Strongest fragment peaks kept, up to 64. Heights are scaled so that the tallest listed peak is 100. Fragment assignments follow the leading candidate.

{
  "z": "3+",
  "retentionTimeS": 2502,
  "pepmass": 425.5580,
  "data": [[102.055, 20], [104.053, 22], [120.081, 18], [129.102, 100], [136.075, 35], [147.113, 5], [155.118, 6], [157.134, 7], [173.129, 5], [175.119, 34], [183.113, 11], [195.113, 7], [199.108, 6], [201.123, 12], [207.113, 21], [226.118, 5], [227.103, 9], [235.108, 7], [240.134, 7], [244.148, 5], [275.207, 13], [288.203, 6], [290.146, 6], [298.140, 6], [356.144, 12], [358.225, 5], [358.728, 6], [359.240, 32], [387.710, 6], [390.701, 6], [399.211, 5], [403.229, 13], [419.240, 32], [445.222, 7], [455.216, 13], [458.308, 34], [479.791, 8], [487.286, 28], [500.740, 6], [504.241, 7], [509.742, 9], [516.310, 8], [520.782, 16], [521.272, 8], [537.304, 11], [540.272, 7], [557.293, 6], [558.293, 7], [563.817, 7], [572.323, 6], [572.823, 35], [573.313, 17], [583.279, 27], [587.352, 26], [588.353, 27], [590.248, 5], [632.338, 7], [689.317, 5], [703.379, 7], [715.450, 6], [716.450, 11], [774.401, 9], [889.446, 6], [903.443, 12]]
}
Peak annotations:
imm(E)	102.055
y1-18	129.102
imm(Y)	136.075
y1	147.113
a2	207.113
b2	235.108
y4(2+)	244.148
y2	275.207
y4	487.286
y9(2+)	520.782
b5	590.248
b6	689.317
Call: YAPEEVVPDKK
Probability: 0.99
Mods: none
Precursor mass error: -2.5 ppm
Measured neutral mass: 1273.652 Da
Probable second peptide in the scan: KADLEKEVALR, 3+, precursor 424.58. Ions: y1 175.119, y2 288.203, y3 359.240, y4 458.308, b5 557.293, y5 587.352, y6 715.450

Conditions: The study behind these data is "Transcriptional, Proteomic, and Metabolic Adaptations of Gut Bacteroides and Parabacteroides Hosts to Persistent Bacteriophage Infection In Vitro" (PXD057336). Proteins were digested with trypsin. Acquisition details: instrument Orbitrap Exploris 480, fragmentation HCD.